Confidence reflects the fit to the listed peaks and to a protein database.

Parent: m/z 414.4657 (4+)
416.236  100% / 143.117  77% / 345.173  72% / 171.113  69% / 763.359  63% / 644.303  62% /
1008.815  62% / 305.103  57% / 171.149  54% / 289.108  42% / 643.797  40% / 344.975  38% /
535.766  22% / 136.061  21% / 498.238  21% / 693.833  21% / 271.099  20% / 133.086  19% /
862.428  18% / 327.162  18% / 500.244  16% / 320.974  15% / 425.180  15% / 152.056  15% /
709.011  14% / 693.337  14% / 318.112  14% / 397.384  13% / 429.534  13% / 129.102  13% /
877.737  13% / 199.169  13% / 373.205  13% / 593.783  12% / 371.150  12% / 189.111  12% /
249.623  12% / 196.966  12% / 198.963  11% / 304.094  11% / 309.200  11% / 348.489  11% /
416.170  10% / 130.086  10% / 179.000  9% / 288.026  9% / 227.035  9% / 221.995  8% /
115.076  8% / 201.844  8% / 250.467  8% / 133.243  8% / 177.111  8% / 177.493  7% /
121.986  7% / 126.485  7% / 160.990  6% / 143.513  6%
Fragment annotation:
y4	498.238
y4^2+	249.623
y7	763.359
y8	862.428
y9^2+	500.244
y10^2+	535.766
y12^2+	643.797
y12^3+	429.534
y13^2+	693.337
b2	171.113
a2	143.117
y12^2+ M+1	644.303
y13^2+ M+1	693.833
Ranked matches: {"VAVVTDAHVGAHHGER": "confident, 99%"}
Modifications: none
Elemental formula: C70H111N25O22
Calculated mass: 1653.8336 Da
Precursor mass error: +0.1 ppm
Matched intensity: 34%
Backbone bonds with an ion: 8 of 15
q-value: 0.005
Taxon: Caulobacter vibrioides
Measured neutral mass: 1653.834 Da

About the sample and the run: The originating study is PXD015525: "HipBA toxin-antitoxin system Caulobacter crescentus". Sample: Caulobacter vibrioides NA1000. The sample: strain: NA1000; material: cells; genotype: wild type; time: exponential phase; medium: PYE; extract: SCX fraction, IMAC phosphopeptide enrichment. Protein digestion was performed with trypsin. Instrument: Q Exactive; fragmentation: HCD.